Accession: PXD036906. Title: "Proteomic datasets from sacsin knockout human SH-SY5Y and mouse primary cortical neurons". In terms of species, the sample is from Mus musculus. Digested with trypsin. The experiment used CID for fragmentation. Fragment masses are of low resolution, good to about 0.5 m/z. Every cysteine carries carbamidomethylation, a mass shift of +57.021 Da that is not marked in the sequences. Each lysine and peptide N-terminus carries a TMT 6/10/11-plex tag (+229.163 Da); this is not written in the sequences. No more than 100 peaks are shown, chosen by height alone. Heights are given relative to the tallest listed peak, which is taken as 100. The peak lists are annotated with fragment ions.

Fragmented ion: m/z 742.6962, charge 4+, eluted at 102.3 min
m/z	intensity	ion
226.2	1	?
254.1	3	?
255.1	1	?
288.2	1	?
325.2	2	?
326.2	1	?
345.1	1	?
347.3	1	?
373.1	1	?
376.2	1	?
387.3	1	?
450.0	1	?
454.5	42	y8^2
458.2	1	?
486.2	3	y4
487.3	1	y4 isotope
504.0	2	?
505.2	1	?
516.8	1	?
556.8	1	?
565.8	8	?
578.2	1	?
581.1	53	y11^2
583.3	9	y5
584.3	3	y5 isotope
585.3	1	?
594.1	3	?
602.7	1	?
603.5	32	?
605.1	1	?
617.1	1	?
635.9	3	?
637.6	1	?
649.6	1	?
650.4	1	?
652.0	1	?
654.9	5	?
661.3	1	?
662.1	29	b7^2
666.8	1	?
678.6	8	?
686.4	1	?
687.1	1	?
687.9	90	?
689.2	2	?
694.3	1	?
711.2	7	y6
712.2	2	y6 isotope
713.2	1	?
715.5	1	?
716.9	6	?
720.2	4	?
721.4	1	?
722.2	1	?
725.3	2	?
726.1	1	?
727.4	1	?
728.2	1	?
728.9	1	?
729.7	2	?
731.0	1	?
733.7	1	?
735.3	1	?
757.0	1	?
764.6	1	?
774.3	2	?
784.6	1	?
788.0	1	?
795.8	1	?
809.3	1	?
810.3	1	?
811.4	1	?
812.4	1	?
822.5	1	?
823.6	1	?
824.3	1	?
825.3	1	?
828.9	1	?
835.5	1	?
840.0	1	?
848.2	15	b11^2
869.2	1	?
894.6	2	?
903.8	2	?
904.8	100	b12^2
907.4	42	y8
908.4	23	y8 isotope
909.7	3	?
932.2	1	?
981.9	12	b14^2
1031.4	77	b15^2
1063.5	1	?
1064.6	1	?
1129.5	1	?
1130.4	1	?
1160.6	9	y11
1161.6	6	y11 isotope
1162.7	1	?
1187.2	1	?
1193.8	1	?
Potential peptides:
#1 TCLITFKPGAFIPGVPVQPVVLR (confident, 99%)
Mods: only the fixed ones
Elemental formula: C135[13C]8H233N31[15N]2O32S
Calculated monoisotopic mass: 2966.7549 Da
Error: +0.3 ppm
Source protein: Lysophosphatidylcholine acyltransferase 1 (Lpcat1, Q3TFD2)
Position in protein: 215-237
Stretches of unproven order: T1-K7, P8-F11, P13-G14, P16-V17, V20-R23